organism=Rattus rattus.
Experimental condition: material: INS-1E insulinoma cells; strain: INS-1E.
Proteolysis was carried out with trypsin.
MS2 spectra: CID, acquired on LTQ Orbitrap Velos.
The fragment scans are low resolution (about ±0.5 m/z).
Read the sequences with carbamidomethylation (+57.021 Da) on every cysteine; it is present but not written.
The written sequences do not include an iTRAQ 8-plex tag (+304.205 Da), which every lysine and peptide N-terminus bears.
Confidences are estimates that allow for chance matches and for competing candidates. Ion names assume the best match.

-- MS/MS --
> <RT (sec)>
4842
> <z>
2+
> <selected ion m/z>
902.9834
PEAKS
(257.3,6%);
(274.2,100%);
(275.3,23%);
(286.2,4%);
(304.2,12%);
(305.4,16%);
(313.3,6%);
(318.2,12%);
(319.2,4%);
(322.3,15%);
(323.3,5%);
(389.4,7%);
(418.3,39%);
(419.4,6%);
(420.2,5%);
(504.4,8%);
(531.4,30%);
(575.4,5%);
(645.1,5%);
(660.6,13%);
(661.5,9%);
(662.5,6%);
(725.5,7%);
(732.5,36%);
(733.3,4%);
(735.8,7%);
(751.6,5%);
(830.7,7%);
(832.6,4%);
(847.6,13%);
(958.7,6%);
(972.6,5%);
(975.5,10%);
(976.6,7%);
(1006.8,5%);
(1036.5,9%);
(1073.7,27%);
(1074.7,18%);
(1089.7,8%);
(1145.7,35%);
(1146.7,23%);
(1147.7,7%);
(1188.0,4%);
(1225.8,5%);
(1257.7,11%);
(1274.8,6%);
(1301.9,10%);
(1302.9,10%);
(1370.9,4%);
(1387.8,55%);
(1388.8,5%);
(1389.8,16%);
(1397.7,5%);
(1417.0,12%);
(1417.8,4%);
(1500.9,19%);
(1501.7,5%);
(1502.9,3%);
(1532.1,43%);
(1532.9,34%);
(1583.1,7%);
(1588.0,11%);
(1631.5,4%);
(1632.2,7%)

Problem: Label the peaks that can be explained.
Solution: 274.2: y(2) +VR; 389.4: y(3) +D; 504.4: y(4) +D; 732.5: y(6) +LD; 847.6: y(7) +D; 975.5: y(8) +Q; 1145.7: y(10) +GL; 1274.8: y(11) +E; 1387.8: y(12) +I; 418.3: b(1) +I; 531.4: b(2) +I; 660.6: b(3) +E; 830.7: b(5) +GL; 958.7: b(6) +Q; 1073.7: b(7) +D; 1301.9: b(9) +LD; 1417.0: b(10) +D; 1532.1: b(11) +D; 257.3: y(2)-NH3; 1257.7: y(11)-NH3; 419.4: b(1) iso1; 976.6: y(8) iso1; 1074.7: b(7) iso1; 1146.7: y(10) iso1; 1302.9: b(9) iso1; 1388.8: y(12) iso1; 1532.9: b(11) iso1

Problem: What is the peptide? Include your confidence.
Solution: IIEGLQDLDDDVR
P(correct): 0.99
Could also be: -

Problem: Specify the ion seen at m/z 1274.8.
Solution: Assignment for m/z 1274.8: y(11), i.e. the last 11 residues (EGLQDLDDDVR), charge 1+.